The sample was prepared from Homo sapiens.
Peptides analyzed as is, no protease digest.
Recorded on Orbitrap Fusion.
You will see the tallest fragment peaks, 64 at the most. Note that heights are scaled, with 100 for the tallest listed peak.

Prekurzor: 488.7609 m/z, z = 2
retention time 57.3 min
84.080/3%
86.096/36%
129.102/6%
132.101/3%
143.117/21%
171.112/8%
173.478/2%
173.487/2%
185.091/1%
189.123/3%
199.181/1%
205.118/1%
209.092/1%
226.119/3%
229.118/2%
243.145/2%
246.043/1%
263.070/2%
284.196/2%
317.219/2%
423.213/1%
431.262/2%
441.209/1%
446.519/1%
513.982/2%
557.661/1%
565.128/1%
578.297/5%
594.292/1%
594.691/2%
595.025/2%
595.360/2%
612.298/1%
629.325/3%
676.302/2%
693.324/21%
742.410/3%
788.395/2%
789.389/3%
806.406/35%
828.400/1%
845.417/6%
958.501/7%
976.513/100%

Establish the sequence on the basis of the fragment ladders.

For the precursor at m/z 488.7609 in charge state 2+, the neutral mass is 975.507 Da.

y series (read from the C-terminus; start 19.018, water plus a proton):
y1 132.101: +113.083 = L/I
y2 189.123: +57.022 = G
y3 317.219: +128.096 = K
y4 431.262: +114.043 = N
y5 578.297: +147.035 = M(+15.99)
y6 693.324: +115.027 = D
y7 806.406: +113.082 = L/I
Final y -> MH+: 170.11 = tentatively A + V, or G + L/I, order unknown

The b series goes from the N-terminus, and its starting value is a proton (1.007):
b2 171.112: +170.105 = tentatively A + V, or G + L/I, order unknown
b3 284.196: +113.084 = L/I
b? 788.395: +504.199 = an open gap
b? 845.417: +57.022 = G
From the last b ion to the whole peptide (MH+ - H2O): 113.09 = L/I

The steps fix {170.105}LDM(+15.99)NKGL, where a mass stands for residues that they leave open. L = Leu or Ile.

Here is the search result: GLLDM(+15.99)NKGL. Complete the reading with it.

GL accounts for the 170.105 gap (calc. 170.106).
Peptide mass: 975.506 Da (calculated).

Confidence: almost certain
Peak identities:
132.10 y1
189.12 y2
317.22 y3
431.26 y4
578.30 y5
693.32 y6
806.41 y7
171.11 b2
284.20 b3
788.40 b7
845.42 b8
423.21 b8²⁺
629.33 y6-CH4SO
676.30 y6-NH3
742.41 y7-CH4SO
143.12 a2
976.51 precursor
229.12 int LD
243.15 int NK
263.07 int DM(+15.99)
84.08 imm K-NH3
86.10 imm L/I